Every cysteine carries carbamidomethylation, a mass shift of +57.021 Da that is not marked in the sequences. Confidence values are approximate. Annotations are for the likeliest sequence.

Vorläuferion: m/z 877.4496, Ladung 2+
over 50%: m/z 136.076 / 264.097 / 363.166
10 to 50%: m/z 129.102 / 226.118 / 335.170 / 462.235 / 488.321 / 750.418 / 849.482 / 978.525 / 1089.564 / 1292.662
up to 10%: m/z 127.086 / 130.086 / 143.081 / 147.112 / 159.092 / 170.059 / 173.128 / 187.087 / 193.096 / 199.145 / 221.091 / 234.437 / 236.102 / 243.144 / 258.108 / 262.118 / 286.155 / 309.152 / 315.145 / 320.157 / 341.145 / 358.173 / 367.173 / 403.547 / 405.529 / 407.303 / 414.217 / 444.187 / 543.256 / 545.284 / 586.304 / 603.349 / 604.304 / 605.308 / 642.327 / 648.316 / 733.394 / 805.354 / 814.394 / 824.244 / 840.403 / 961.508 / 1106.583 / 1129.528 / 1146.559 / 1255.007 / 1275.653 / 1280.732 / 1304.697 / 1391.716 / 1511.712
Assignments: 147.112 (y1 +K), 488.321 (y4 +NKV), 603.349 (y5 +D), 750.418 (y6 +F), 849.482 (y7 +V), 978.525 (y8 +E), 1106.583 (y9 +Q), 1292.662 (y10 +W), 264.097 (b2 +(carb)-GY), 363.166 (b3 +V), 462.235 (b4 +V), 648.316 (b5 +W), 129.102 (y1-18), 130.086 (y1-17), 733.394 (y6-17), 1089.564 (y9-17), 545.284 (y9-17^2), 236.102 (a2), 335.170 (a3), 199.145 (int VV), 243.144 (int NK), 258.108 (int QE), 286.155 (int VW), 315.145 (int WQ), 358.173 (int DNK), 444.187 (int WQE), 543.256 (int VWQE), 136.076 (immonium Y), 159.092 (immonium W)
Possible identities:
1. (carb)-GYVVWQEVFDNKVK (high, 99%)
PTMs: carbamylation on the N-terminus | Calculated mass: 1752.8835 Da | Explained intensity: 82% | Bond coverage: 10 of 13 | Organism: Homo sapiens

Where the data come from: Sample species: Homo sapiens. Experimental condition: material: lung tissue; clinical group: lung squamous cell carcinoma tumor; method: label-free LC-MS/MS, Q Exactive, basic reversed-phase fractionation; fraction: bRPLC fraction 06. Cleavage enzyme: trypsin. Method used for fragmentation: HCD.